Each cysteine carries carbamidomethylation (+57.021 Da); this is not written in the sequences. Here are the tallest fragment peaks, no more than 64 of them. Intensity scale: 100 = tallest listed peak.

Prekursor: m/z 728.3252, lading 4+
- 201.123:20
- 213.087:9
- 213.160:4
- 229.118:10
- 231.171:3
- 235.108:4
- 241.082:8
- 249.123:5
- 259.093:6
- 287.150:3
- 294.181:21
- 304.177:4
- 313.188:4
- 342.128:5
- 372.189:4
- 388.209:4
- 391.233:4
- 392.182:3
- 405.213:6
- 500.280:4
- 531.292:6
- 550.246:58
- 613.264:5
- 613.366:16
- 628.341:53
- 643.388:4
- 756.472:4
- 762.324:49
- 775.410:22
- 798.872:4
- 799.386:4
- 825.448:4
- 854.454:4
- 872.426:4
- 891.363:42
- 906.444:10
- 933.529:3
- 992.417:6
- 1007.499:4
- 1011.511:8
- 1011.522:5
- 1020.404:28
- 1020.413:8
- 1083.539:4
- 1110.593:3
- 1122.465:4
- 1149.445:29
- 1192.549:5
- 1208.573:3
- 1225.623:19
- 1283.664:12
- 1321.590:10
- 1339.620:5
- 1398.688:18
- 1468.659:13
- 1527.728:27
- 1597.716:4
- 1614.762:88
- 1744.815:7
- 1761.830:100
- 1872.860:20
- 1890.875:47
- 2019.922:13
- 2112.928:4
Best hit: FRMDPDEEEFSEDSLREFVEEFK
Posterior probability: 99%
Mods: none
Monoisotopic mass: 2909.2702 Da
Precursor error: +0.5 ppm
Cleavages seen: 13 of 22
Organism: Nematostella vectensis
Neutral mass: 2909.272 Da
Order taken from the database: F1-R2, M3-D4, P5-D6, S14-L15, E17-E21, F22-K23
Annotated peaks:
201.123  int(SL)
213.087  int(DP)
229.118  int(VE)
235.108  int(FS)
241.082  int(EE-H2O)
259.093  int(EE)
287.150  b2-NH3
294.181  y2
304.177  b2
342.128  int(PDE)
405.213  y3-H2O
550.246  b4
762.324  b6
798.872  y13-H2O²⁺
891.363  b7
992.417  b16²⁺
1020.413  b8
1083.539  y8
1149.445  b9
1283.664  y10
1398.688  y11
1527.728  y12
1614.762  y13
1744.815  y14-NH3
1761.830  y14
1872.860  y15-H2O
1890.875  y15
2019.922  y16

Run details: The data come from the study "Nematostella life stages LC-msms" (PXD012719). Organism: Nematostella vectensis. Enzyme: trypsin. Note that the instrument was Q Exactive. Where isotope peaks gave a fragment's charge, it was converted to its singly charged m/z.